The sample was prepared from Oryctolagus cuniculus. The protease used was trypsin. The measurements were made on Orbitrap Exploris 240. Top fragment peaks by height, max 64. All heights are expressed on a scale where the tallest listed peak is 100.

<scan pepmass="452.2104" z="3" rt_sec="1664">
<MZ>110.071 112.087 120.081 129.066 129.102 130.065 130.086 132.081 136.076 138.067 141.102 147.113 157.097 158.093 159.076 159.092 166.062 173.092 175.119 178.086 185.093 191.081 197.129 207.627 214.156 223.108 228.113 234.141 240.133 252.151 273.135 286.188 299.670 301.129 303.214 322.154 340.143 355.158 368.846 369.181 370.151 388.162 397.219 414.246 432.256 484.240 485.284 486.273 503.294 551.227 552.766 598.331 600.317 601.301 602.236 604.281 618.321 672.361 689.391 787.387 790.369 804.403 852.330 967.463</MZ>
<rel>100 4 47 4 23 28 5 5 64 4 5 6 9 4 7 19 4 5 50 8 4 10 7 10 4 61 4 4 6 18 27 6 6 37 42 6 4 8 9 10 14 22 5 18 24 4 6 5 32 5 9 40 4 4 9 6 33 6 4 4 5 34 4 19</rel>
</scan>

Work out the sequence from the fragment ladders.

At charge 3+, a precursor m/z of 452.2104 gives a neutral mass of 1353.609 Da.

With water plus a proton (19.018) as the starting point, the y ladder from the C-terminus reads:
y1 175.119: +156.101 = R
y2 303.214: +128.095 = K
y3 432.256: +129.042 = E
y4 503.294: +71.038 = A
y5 618.321: +115.027 = D
y6 804.403: +186.082 = W
y7 967.463: +163.060 = Y
The last y ion falls 387.15 short of MH+, which corresponds to a stretch of undetermined residues

Reading the b ions from the N-terminus, with a proton (1.007) as the start:
b? 388.162: +387.155 = a stretch of undetermined residues
b? 551.227: +163.065 = Y
b? 852.330: +301.103 = a mass that would fit D + W

What the steps support is <387.155>YWDAEKR; they leave the rest open.

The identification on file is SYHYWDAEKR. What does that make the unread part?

- SYH: calculated 387.154, observed 387.155
Peptide mass: 1353.610 Da (calculated).

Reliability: 99%
Fragment ions: 110.07 is immonium H, 112.09 is immonium R-NH3, 136.08 is immonium Y, 158.09 is y1-NH3, 159.09 is immonium W, 175.12 is y1, 207.63 is y3-H2O++, 223.11 is a2, 252.15 is y4++, 273.14 is internal YH-CO, 286.19 is y2-NH3, 301.13 is internal YH, 303.21 is y2, 368.85 is y8+++, 369.18 is y8+++ 13C, 370.15 is b3-H2O, 388.16 is b3, 414.25 is y3-H2O, 432.26 is y3, 484.24 is y7++, 485.28 is y4-H2O, 503.29 is y4, 551.23 is b4, 552.77 is y8++, 601.30 is y5-NH3, 602.24 is internal HYWD, 618.32 is y5, 804.40 is y6, 852.33 is b6, 967.46 is y7